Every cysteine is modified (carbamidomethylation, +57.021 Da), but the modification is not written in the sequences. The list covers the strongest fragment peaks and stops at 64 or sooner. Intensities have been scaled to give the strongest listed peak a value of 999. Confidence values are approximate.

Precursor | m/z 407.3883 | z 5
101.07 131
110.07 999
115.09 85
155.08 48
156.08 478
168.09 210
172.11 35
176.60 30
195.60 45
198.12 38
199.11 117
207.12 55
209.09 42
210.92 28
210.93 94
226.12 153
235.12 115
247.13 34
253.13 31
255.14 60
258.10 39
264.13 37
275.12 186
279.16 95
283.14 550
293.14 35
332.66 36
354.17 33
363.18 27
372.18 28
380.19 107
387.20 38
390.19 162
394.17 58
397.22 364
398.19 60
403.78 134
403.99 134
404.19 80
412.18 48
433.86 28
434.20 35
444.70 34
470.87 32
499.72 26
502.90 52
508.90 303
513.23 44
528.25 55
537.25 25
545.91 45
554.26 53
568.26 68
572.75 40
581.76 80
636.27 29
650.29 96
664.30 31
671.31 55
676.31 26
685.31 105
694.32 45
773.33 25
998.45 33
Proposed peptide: PGQPQPQ(deam)HHHSHHHPHH
Conf.: 50%
Next best: PGQPQ(deam)PQHHHSHHHPHH (45%)
Too few site-determining ions to place the modification firmly.
Protein: FMR1-interacting protein NUFIP2 (NUFIP2, Q7Z417); Neutral mass: 2031.905 Da
Interpreted peaks, taking the likeliest candidate:
101.07 131 imm(Q)
110.07 999 imm(H)
115.09 85 unassigned
155.08 48 b(2)
156.08 478 y(1)
168.09 210 unassigned
172.11 35 unassigned
176.60 30 unassigned
195.60 45 y(3)++
198.12 38 internal QP-CO
199.11 117 unassigned
207.12 55 internal HP-CO
209.09 42 unassigned
210.92 28 unassigned
210.93 94 unassigned
226.12 153 internal QP
235.12 115 internal HP
247.13 34 unassigned
253.13 31 unassigned
255.14 60 a(3)
258.10 39 unassigned
264.13 37 y(4)++
275.12 186 y(2)-H2O
279.16 95 unassigned
283.14 550 b(3)
293.14 35 y(2)
332.66 36 y(5)++
354.17 33 unassigned
363.18 27 unassigned
372.18 28 y(3)-H2O
380.19 107 b(4)
387.20 38 unassigned
390.19 162 y(3)
394.17 58 unassigned
397.22 364 unassigned
398.19 60 unassigned
403.78 134 p-H2O^5
403.99 134 p-NH3^5
404.19 80 p-NH3^5 iso1
412.18 48 internal HHH
433.86 28 y(10)+++
434.20 35 y(10)+++ iso1
444.70 34 y(7)++
470.87 32 unassigned
499.72 26 unassigned
502.90 52 b(13)+++
508.90 303 unassigned
513.23 44 y(8)++
528.25 55 unassigned
537.25 25 unassigned
545.91 45 unassigned
554.26 53 unassigned
568.26 68 unassigned
572.75 40 y(9)-H2O++
581.76 80 y(9)++
636.27 29 unassigned
650.29 96 y(10)++
664.30 31 y(5)
671.31 55 unassigned
676.31 26 b(12)-H2O++
685.31 105 b(12)++
694.32 45 unassigned
773.33 25 unassigned
998.45 33 unassigned

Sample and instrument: organism=Homo sapiens. Recorded for this sample: strain: U2OS; material: cells; extract: SUMO-modified peptides enriched; method: Q Exactive HF, fractionated; fraction: fraction 3. Precursors were fragmented using HCD.